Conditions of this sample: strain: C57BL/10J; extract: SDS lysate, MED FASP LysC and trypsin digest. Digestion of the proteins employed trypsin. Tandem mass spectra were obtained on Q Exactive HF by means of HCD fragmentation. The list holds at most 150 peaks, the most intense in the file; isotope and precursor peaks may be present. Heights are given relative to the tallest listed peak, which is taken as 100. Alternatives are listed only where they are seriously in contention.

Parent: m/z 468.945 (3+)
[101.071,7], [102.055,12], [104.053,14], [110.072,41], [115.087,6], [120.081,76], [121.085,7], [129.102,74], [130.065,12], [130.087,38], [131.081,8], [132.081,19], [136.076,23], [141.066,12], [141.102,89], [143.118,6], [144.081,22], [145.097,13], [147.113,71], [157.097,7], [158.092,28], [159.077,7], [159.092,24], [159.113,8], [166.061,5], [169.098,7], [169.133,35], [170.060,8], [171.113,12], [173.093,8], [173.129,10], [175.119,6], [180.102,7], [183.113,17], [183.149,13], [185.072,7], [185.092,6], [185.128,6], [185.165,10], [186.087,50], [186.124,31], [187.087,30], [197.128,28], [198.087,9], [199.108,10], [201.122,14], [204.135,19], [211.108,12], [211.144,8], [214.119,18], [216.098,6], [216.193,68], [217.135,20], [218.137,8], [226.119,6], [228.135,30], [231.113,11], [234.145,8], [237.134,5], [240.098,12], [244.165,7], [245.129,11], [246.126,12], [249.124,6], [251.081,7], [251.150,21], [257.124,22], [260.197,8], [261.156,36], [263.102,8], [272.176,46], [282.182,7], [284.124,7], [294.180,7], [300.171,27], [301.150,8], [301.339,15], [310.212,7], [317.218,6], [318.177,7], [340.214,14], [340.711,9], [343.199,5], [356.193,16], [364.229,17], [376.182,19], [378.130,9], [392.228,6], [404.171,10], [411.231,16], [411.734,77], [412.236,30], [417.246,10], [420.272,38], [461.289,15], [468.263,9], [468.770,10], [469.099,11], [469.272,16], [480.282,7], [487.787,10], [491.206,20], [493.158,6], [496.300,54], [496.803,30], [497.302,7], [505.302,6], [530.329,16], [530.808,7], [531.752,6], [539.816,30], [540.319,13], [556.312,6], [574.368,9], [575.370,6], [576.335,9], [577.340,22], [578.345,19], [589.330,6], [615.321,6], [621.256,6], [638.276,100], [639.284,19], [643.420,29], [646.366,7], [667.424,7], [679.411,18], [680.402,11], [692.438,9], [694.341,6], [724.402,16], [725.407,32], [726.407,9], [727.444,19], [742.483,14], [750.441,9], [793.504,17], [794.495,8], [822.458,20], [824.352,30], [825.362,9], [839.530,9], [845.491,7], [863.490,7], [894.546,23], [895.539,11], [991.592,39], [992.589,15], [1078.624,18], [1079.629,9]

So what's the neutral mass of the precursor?
It is 1403.813 Da, since (m/z − 1.00728) × 3 gives that value.

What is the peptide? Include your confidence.
INVSPTTYRLLK - 0.99

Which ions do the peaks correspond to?
mz,ion
129.10,y_1-18
130.09,y_1-17
136.08,Y immonium
147.11,y_1
211.11,b_2-17
228.14,b_2
260.20,y_2
487.79,y_8-17^2+
496.30,y_8^2+
496.80,y_8^2+ isotope
497.30,y_8^2+ 2nd isotope
530.81,y_9-18^2+
539.82,y_9^2+
540.32,y_9^2+ isotope
646.37,y_11^2+
894.55,y_7
991.59,y_8
992.59,y_8 isotope
1078.62,y_9
1079.63,y_9 isotope

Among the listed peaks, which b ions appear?
b2.

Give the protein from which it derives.
Guanylate cyclase soluble subunit alpha-1 (Gucy1a1, Q9ERL9), residues 616 to 627.

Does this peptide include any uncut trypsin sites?
Missed after R9; count 1.